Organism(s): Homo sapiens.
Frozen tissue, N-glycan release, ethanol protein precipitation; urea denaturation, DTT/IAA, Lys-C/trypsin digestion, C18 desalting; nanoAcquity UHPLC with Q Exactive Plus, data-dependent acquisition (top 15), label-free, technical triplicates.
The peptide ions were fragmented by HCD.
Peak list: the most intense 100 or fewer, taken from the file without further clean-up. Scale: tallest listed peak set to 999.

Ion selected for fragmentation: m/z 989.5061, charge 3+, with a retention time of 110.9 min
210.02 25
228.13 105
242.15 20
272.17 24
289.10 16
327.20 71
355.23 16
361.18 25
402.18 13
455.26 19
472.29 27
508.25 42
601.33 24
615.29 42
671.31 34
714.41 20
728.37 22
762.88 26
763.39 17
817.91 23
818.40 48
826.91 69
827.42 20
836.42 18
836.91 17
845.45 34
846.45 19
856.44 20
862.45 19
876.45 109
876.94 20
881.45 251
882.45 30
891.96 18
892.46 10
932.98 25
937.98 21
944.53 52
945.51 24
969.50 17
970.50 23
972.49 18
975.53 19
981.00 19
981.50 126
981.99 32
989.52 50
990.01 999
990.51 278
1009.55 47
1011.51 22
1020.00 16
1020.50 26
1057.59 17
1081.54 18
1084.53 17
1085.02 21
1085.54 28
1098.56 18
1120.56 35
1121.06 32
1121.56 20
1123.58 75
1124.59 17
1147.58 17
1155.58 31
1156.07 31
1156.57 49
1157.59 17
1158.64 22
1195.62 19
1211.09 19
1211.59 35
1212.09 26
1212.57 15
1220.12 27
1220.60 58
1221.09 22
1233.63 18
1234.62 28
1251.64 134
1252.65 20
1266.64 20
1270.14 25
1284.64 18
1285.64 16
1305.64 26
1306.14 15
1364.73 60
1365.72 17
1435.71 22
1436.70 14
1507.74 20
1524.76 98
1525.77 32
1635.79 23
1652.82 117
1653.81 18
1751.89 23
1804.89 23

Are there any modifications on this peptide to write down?
Yes, the peptide has carbamidomethylation on C14.

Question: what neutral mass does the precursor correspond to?
2965.496 Da, i.e. (m/z − 1.00728) × 3.

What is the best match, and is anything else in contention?
KGDLENAFLNLVQC[+57.0215]IQNKPLYFADR (confidence 99%)

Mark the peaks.
int. LN at 228.13, int. IQ at 242.15, int. QC[+57.0215] at 289.10, int. NLV at 327.20, y3 at 361.18, int. QC[+57.0215]I at 402.18, int. NLVQ at 455.26, y4 at 508.25, y5 at 671.31, y12^2 at 762.88, y12^2+i at 763.39, y13-H2O^2 at 817.91, y13-NH3^2 at 818.40, y13^2 at 826.91, y14^2 at 876.45, y14^2+i at 876.94, y7 at 881.45, y7+i at 882.45, y15^2 at 932.98, b9-H2O at 970.50, y16-H2O^2 at 981.00, y16-NH3^2 at 981.50, y16-NH3^2+i at 981.99, y8 at 1009.55, b10-H2O at 1084.53, y9 at 1123.58, y9+i at 1124.59, y10-H2O at 1233.63, y10-NH3 at 1234.62, y10 at 1251.64, y10+i at 1252.65, y11 at 1364.73, y12-NH3 at 1507.74, y12 at 1524.76, y12+i at 1525.77, y13-NH3 at 1635.79, y13 at 1652.82, y13+i at 1653.81, y14 at 1751.89

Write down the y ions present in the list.
y3, y4, y5, y7, y8, y9, y10, y11, y12, y13, y14 and y15.

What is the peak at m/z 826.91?
Ion: y13^2. m/z: 826.91. Corresponds to the last 13 residues (QCIQNKPLYFADR), charge 2+.

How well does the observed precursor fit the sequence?
m/z (calc) = 989.5113; error = -5.2 ppm.

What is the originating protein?
Annexin A2 (ANXA2, P07355), residues 249 to 273.